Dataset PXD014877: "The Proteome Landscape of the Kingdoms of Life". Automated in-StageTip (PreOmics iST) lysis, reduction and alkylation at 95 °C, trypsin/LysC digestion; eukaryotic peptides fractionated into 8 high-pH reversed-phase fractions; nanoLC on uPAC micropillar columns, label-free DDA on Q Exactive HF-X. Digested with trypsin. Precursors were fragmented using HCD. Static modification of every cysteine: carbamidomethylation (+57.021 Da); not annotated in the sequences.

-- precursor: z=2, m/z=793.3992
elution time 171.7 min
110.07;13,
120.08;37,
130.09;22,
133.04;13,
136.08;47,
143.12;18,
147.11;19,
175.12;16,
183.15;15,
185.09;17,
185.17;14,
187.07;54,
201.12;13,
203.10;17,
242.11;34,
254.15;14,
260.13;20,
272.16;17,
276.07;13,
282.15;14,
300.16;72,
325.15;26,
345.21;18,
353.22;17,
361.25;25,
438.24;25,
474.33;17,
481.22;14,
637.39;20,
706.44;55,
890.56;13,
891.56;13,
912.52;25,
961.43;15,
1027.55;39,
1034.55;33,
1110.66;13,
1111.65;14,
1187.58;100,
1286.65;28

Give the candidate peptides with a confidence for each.
EGLVCDFQYLTLK (confident)

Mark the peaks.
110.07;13 none,
120.08;37 immonium F,
130.09;22 y1-NH3,
133.04;13 immonium C(cam),
136.08;47 immonium Y,
143.12;18 none,
147.11;19 y1,
175.12;16 none,
183.15;15 none,
185.09;17 none,
185.17;14 none,
187.07;54 b2,
201.12;13 none,
203.10;17 none,
242.11;34 none,
254.15;14 none,
260.13;20 none,
272.16;17 a3,
276.07;13 int(CD),
282.15;14 b3-H2O,
300.16;72 b3,
325.15;26 none,
345.21;18 none,
353.22;17 none,
361.25;25 y3,
438.24;25 none,
474.33;17 y4,
481.22;14 none,
637.39;20 y5,
706.44;55 none,
890.56;13 none,
891.56;13 none,
912.52;25 y7,
961.43;15 none,
1027.55;39 y8,
1034.55;33 none,
1110.66;13 none,
1111.65;14 none,
1187.58;100 y9,
1286.65;28 y10

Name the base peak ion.
m/z 1187.58 corresponds to y9, i.e. the last 9 residues (CDFQYLTLK), charge 1+.

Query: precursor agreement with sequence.
Calculated m/z: 793.4002; error: -1.2 ppm.